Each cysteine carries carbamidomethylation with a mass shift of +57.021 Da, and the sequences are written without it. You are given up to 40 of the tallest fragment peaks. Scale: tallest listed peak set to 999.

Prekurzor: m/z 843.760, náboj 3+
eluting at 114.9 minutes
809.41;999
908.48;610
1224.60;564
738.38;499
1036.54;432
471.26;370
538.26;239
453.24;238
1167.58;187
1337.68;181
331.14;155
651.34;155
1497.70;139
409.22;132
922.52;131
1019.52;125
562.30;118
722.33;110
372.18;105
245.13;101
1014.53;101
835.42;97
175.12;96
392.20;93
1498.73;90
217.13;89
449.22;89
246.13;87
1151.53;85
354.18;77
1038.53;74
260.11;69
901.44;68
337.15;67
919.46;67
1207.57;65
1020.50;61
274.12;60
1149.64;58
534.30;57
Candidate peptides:
* ENKVPFFGICLGMQVASIEYAR | 99%
Calculated mass: 2528.2556 Da | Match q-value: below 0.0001 | From protein: CTP synthase (pyrG, A0ABN3ZDM4) | Neutral mass: 2528.258 Da | Stretches of unproven order: E1-K3, P5-G8, Y20-A21
Ions assigned:
y1: 175.12
internal PF-CO: 217.13
internal PF: 245.13
internal IC-CO: 246.13
internal MQ: 260.11
internal IC: 274.12
internal GIC: 331.14
b3-H2O: 354.18
b3: 372.18
internal PFF: 392.20
y3: 409.22
internal PFFG: 449.22
b4-H2O: 453.24
b4: 471.26
y4: 538.26
internal PFFGI: 562.30
y5: 651.34
internal PFFGIC: 722.33
y6: 738.38
y7: 809.41
y8: 908.48
b8: 919.46
y9: 1036.54
y10: 1167.58
y11-NH3: 1207.57
y11: 1224.60
y12: 1337.68
y13: 1497.70

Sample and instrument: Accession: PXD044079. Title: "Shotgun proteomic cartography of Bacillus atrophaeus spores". This sample is of Bacillus atrophaeus ATCC 9372 origin. Recorded for this sample: strain: ATCC 9372; material: spores; extract: SDS-PAGE single band, trypsin digest. Digestion was done with trypsin. Instrument for these spectra: Q Exactive HF.